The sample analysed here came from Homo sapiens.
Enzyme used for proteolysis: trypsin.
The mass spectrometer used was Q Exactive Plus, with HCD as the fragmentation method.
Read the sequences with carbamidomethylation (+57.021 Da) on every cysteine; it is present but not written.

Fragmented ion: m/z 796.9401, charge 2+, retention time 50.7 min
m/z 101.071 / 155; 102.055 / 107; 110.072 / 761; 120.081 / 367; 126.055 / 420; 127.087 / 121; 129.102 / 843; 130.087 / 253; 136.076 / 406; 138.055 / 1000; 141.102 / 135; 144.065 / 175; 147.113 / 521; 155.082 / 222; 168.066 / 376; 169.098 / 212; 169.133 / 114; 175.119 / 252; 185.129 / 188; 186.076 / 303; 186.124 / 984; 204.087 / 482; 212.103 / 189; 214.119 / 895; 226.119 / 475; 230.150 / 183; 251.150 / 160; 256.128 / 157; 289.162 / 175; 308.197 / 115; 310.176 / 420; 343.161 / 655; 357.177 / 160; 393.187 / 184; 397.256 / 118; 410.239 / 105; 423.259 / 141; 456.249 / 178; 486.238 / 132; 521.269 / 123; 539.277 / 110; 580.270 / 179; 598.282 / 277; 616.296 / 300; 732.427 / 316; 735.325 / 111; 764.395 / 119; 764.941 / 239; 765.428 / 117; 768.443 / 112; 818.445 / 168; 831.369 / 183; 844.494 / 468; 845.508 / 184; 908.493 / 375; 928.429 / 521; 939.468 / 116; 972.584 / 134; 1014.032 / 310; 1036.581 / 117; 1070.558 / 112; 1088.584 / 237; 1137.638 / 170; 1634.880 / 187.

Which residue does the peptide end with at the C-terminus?
K = lysine.

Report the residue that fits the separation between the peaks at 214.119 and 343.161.
The residue matching the gap of 129.042 is glutamate (E), residue mass 129.043.

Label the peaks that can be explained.
m/z 101.07: imm. Q
m/z 102.06: imm. E
m/z 129.10: y1-H2O
m/z 130.09: y1-NH3
m/z 136.08: imm. Y
m/z 147.11: y1
m/z 186.12: a2
m/z 214.12: b2
m/z 310.18: y2
m/z 343.16: b3
m/z 423.26: y3
m/z 456.25: b4
m/z 486.24: PM(ox)QI internal
m/z 539.28: b5-H2O
m/z 764.94: prec-CH4SO^2
m/z 844.49: y7-CH4SO
m/z 908.49: y7
m/z 972.58: y8-CH4SO
m/z 1036.58: y8
m/z 1137.64: y9

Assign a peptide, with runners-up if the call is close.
{"NVELTKPM(ox)QILYK": "very high, 99%"}

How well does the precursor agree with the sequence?
The deviation from the calculated m/z of 796.9395 is +0.8 ppm.

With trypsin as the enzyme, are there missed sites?
None.